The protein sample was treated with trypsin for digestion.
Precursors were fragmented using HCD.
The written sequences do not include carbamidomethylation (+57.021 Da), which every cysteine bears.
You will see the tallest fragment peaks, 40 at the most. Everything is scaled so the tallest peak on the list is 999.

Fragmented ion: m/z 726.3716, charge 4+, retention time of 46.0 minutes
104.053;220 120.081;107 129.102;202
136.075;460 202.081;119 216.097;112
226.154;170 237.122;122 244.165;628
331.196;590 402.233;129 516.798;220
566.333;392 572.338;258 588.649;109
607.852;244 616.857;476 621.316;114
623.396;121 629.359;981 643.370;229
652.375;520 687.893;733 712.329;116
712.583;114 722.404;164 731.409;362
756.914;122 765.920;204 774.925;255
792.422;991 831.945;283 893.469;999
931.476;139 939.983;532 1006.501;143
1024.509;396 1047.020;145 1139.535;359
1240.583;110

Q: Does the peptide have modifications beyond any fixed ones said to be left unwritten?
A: No, nothing to report.

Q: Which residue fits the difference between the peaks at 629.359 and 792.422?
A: Difference 163.063, in line with tyrosine (Y) (residue mass 163.063).

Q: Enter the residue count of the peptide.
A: Residues: 29.

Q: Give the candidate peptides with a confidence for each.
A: KPQRIPGSPAVTAASSNTDMTYGGLASPK
Confidence in the match: 99%
Competing matches: nothing close

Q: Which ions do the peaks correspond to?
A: 104.053: M immonium, 129.102: y1-H2O, 136.075: Y immonium, 202.081: internal SN, 216.097: internal NT, 226.154: b2, 244.165: y2, 331.196: y3, 402.233: y4, 516.798: b10++, 566.333: b11++, 572.338: y6, 588.649: b18+++, 607.852: b12-H2O++, 616.857: b12++, 623.396: b5, 629.359: y7, 643.370: b13-H2O++, 652.375: b13++, 687.893: b14++, 712.329: y14-H2O++, 722.404: b15-H2O++, 731.409: b15++, 765.920: b16-H2O++, 774.925: b16++, 792.422: y8, 831.945: b17++, 893.469: y9, 931.476: b19-NH3++, 939.983: b19++, 1006.501: y10-H2O, 1024.509: y10, 1047.020: b21-H2O++, 1139.535: y11, 1240.583: y12

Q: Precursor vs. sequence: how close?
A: From the calculated m/z, 726.3736, an error of -2.8 ppm follows.

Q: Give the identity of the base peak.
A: The peak at m/z 893.469 belongs to y9, i.e. the last 9 residues (TYGGLASPK), charge 1+.

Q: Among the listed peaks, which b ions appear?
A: b2, b5, b10, b11, b12, b13, b14, b15, b16, b17, b18 and b19.